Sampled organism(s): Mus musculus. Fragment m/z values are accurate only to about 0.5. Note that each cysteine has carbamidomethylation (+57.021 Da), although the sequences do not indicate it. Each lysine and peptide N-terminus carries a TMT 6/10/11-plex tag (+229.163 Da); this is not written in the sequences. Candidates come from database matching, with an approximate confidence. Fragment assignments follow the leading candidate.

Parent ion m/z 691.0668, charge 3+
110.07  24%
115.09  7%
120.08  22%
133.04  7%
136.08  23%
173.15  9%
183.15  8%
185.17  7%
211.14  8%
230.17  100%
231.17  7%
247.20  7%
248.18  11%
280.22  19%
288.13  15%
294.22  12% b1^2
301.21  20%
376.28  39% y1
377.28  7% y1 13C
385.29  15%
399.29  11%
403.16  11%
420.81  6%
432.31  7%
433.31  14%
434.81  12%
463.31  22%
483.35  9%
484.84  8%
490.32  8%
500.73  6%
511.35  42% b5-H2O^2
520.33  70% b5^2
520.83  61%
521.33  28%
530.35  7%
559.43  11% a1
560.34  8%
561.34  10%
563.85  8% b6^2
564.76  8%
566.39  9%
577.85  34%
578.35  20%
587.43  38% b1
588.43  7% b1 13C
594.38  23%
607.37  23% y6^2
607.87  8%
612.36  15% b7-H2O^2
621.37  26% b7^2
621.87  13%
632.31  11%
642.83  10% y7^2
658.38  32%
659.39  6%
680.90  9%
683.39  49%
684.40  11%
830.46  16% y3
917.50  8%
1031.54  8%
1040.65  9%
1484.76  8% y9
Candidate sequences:
* KAEAT[+79.9663]SDKPK [possible, 50%]
* KAEATS[+79.9663]DKPK [unlikely, 35%]
Precursor neutral mass: 2070.179 Da